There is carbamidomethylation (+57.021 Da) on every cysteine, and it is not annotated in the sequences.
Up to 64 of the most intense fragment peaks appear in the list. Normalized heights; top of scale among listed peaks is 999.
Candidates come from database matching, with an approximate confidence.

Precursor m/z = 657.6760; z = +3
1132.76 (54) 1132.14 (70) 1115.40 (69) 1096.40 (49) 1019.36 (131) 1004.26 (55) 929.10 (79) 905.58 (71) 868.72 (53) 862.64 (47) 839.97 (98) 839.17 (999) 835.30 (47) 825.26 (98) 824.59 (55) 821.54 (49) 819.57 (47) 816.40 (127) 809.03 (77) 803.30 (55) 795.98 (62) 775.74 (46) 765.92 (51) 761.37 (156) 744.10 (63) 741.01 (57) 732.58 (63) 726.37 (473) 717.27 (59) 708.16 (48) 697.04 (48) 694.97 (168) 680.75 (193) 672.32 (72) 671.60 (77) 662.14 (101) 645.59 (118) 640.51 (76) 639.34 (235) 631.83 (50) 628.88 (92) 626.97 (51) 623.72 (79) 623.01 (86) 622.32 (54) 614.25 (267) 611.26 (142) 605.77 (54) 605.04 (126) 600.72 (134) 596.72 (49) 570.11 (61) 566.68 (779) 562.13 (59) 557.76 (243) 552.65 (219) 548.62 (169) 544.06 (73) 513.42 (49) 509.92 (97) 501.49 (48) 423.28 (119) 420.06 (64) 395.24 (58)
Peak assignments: y3 +TFR 423.28, y5 +GM 611.26, y6 +D 726.37, y7 +I 839.17, y17^3 628.88, b6 614.25, b9 +YAG 905.58, b10 +N 1019.36, b11^2 +I 566.68, b13^2 +ID 680.75, b16^2 +GMT 825.26, b11-H2O^2 557.76, b16-H2O^2 816.40
Possible identities:
#1 STKPLSYAGNIIDGMTFR, 0.99
PTMs: none; Formula: C87H139N23O27S; Calculated mass: 1969.9931 Da; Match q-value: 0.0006; Protein match: PepS aminopeptidase (C8U37_11095, A0A2T5IK37); Location: 270-287; Organism: Trichococcus patagoniensis; Precursor neutral mass: 1970.006 Da

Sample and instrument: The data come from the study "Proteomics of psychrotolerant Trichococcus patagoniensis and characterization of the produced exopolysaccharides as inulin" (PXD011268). Sample species: Trichococcus patagoniensis. Recorded for this sample: strain: DSM 18806T; material: cells; treatment: growth at 0 °C; extract: French press lysate, in-gel tryptic digest; fraction: gel slice c. Protein cleavage by trypsin. MS instrument: LTQ Orbitrap | fragmentation: CID. Low-resolution MS/MS; allow 0.5 m/z on fragment masses.